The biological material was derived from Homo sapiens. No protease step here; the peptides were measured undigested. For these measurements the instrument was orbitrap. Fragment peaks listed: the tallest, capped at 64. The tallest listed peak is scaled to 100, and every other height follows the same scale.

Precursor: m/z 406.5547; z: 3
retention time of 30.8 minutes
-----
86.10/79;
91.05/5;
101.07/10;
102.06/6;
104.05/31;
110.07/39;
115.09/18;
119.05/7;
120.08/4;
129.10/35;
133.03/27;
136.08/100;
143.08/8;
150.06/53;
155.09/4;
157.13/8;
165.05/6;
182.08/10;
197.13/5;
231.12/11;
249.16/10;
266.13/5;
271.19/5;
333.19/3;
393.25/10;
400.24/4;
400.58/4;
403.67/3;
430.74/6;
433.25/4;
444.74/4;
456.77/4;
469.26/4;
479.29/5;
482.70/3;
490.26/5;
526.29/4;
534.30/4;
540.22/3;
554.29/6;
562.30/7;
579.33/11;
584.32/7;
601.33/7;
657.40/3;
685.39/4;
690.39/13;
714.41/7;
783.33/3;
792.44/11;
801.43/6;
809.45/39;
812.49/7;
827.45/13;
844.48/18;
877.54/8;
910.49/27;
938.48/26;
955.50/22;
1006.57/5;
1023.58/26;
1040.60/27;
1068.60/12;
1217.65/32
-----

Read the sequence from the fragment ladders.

A precursor at m/z 406.5547 with charge 3+ means a neutral mass of 1216.642 Da.

b ions in order from the N-terminus, measured from a proton (1.007):
b? 433.25: +432.24 = unidentified residues
b? 562.30: +129.05 = E
b? 690.39: +128.09 = K
b? 827.45: +137.06 = H
b? 955.50: +128.05 = Q
b? 1068.60: +113.10 = L/I
How far from the last b ion to MH+ minus water? 131.04 = M

These steps get as far as [432.24 Da]EKHQLM, leaving the gaps open. L stands for leucine or isoleucine, which have the same mass.

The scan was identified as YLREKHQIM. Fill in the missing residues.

The gap of 432.24 is YLR, calculated 432.249.
Its calculated mass is 1216.639 Da, and the precursor gives 1216.642.

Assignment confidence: 99%
Annotation: [(150.06, "y(1)"), (433.25, "b(3)"), (562.30, "b(4)"), (690.39, "b(5)"), (827.45, "b(6)"), (955.50, "b(7)"), (1068.60, "b(8)"), (809.45, "b(6)-H2O"), (938.48, "b(7)-NH3"), (469.26, "b(7)-H2O++"), (526.29, "b(8)-NH3++"), (249.16, "a(2)"), (534.30, "a(4)"), (1040.60, "a(8)"), (1217.65, "parent"), (266.13, "internal-HQ"), (86.10, "Imm-L/I"), (101.07, "Imm-Q"), (102.06, "Imm-E"), (104.05, "Imm-M"), (110.07, "Imm-H"), (136.08, "Imm-Y")]